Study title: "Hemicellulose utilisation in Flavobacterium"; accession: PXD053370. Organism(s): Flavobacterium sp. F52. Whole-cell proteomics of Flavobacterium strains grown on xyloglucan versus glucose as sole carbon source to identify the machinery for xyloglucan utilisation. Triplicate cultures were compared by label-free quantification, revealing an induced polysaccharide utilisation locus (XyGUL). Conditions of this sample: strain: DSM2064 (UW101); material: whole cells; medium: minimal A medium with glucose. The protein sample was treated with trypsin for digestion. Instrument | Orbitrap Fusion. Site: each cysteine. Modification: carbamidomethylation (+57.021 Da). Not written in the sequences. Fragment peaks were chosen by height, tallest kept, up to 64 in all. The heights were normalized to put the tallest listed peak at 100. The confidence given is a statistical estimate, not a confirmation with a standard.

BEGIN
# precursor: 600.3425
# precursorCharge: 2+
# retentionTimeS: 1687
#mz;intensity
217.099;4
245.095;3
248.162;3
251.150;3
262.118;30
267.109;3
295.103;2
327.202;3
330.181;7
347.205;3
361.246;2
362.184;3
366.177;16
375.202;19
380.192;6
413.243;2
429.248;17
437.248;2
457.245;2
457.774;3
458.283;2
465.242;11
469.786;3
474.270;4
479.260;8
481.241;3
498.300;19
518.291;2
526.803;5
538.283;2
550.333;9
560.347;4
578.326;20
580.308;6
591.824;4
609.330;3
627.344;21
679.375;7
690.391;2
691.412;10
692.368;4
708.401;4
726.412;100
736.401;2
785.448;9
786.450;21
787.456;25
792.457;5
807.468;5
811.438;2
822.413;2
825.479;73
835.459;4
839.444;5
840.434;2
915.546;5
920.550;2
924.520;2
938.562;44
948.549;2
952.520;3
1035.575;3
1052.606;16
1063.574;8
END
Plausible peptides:
  FNLVVEHITK | secure
Mods: none; Calculated monoisotopic mass: 1198.6710 Da; Precursor mass error: -0.5 ppm; Bonds covered: 8 of 9; Observed mass: 1198.670 Da; Stretches of unproven order: T9-K10
Marked peaks:
245.10 b2-NH3
248.16 y2
251.15 int. HI
262.12 b2
267.11 int. EH
327.20 int. NLV
347.21 a3
361.25 y3
362.18 int. EHI-H2O
366.18 int. VEH
375.20 b3
380.19 int. EHI
413.24 y7++
457.25 b4-NH3
465.24 int. VVEH
469.79 y8++
474.27 b4
479.26 int. VEHI
481.24 int. EHIT
498.30 y4
518.29 b9-H2O++
526.80 y9++
591.82 prec-NH3++
609.33 y5-H2O
627.34 y5
708.40 y6-H2O
726.41 y6
807.47 y7-H2O
811.44 a7
822.41 b7-NH3
825.48 y7
839.44 b7
920.55 y8-H2O
938.56 y8
952.52 b8
1052.61 y9